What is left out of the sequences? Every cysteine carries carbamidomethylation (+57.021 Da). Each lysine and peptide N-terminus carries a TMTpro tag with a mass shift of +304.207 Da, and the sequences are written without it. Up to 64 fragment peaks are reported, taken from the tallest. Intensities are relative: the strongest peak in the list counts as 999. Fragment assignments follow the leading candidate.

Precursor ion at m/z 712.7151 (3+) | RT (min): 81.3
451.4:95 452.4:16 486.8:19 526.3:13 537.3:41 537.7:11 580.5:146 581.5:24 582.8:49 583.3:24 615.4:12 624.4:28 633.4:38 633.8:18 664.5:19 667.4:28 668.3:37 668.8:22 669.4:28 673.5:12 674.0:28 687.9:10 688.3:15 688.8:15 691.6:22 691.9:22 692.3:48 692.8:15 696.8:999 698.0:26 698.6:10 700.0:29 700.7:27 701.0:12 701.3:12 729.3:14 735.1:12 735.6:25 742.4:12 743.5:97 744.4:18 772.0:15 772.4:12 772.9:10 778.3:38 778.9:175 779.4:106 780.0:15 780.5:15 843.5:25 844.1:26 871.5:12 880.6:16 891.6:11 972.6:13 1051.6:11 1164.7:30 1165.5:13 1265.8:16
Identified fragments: 778.9 [b10++]; 580.5 [y2+]; 743.5 [y3+]; 451.4 [y1+]; 582.8 [b7++]; 633.4 [b8++]; 1164.7 [b7+]; 624.4 [b8-H2O++]; 843.5 [b11++]; 581.5 [y2+ M+1]; 744.4 [y3+ M+1]; 452.4 [y1+ M+1]; 1165.5 [b7+ M+1]
Best match: VVEQMCITQYEK
Match confidence: 90%
Chemical formula: C81[13C]14H156N18[15N]4O28S2
Error: -0.8 ppm
Bond coverage: 5 of 11
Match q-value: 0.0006
Neutral mass: 2135.123 Da
Order taken from the database: V1-I7

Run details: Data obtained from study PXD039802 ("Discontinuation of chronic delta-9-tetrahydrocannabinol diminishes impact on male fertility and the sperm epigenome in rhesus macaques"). The origin of the sample is Macaca mulatta. Sample conditions: run type: fraction series; material: seminal fluid; mixed conditions: pre-THC, moderate THC, heavy THC and post-discontinuation samples plus pooled reference. The protein sample was treated with trypsin for digestion. The peptides were measured on Orbitrap Fusion. Fragment masses are of low resolution, good to about 0.5 m/z.